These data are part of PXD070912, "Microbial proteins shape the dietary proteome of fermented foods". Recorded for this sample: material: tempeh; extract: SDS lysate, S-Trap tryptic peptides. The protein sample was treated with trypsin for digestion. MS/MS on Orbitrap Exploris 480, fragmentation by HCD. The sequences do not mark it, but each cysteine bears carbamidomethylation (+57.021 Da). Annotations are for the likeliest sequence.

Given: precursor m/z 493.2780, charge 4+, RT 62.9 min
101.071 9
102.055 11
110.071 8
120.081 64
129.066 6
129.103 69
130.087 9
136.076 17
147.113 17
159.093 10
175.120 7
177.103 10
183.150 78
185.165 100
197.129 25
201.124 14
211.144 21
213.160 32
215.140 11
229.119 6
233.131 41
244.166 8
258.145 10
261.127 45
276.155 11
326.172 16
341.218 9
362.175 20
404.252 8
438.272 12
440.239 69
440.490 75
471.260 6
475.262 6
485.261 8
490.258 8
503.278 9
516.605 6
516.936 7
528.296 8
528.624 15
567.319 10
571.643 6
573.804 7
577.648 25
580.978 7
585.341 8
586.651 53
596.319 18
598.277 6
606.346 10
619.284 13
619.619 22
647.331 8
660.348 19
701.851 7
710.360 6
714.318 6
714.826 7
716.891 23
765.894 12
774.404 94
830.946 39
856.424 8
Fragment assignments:
185.165  a2
774.404  y12 2+
440.490  y14 4+ isotope
129.103  y1-H2O
440.239  y14 4+
586.651  y14 3+
830.946  y13 2+
213.160  b2
716.891  y11 2+
660.348  y10 2+
596.319  y9 2+
136.076  imm Y
147.113  y1
326.172  internal PID
765.894  y12-NH3 2+
276.155  y2
102.055  imm E
567.319  y4
258.145  y2-H2O
159.093  imm W
101.071  imm Q
130.087  y1-NH3
404.252  y3
516.936  y12 3+ isotope
516.605  y12 3+
Best hit: LVPIDLQNRPAWYKEK
Probability: 0.99
Matched intensity: 56%
Bond coverage: 10 of 15
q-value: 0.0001
Order taken from the database: L1-V2, N8-W12